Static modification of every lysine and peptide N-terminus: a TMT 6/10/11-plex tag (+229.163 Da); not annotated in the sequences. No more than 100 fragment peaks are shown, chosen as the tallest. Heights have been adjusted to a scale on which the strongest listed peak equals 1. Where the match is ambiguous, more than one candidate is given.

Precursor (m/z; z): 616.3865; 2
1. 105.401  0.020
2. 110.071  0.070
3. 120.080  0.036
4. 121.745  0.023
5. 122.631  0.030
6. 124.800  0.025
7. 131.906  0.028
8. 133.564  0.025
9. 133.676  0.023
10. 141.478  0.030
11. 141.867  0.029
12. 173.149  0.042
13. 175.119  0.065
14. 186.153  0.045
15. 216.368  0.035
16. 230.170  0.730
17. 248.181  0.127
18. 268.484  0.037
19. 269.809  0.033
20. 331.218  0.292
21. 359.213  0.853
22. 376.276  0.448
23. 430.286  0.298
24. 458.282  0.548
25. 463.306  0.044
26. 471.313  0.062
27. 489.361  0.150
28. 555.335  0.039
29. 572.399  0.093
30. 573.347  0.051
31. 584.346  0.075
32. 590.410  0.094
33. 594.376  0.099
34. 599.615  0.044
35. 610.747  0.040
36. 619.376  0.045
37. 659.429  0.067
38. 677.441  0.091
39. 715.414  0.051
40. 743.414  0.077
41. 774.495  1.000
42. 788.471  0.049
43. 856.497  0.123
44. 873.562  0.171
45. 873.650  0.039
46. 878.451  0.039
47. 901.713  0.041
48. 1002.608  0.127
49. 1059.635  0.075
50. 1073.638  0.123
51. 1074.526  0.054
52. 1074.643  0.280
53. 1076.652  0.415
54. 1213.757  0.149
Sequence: EVPSTLK
Match probability: 99%
Modifications: only the fixed ones
Chemical formula: C50[13C]8H100N10[15N]2O16
Mass error: -0.4 ppm
Share of listed intensity explained: 66%
Bond coverage: 6 of 6
Residues whose order the peaks leave open: none
Fragment assignments:
230.170 cleaved tag
331.218 a1
359.213 b1
376.276 y1
430.286 a2
458.282 b2
489.361 y2
555.335 b3
572.399 y3-H2O
590.410 y3
659.429 y4-H2O
677.441 y4
743.414 b5
774.495 y5
856.497 b6
873.562 y6

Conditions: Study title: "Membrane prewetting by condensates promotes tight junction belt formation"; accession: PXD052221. The sample was sourced from Canis lupus familiaris. Time-resolved APEX2 proximity proteomics of ZO-1 in MDCK-II cells after a calcium switch, to follow how tight junction composition changes during belt assembly. Samples are compared with the calcium-depleted state (time zero) using TMT10plex labelling. Proteolysis: trypsin. The spectra were recorded on Orbitrap Fusion Lumos.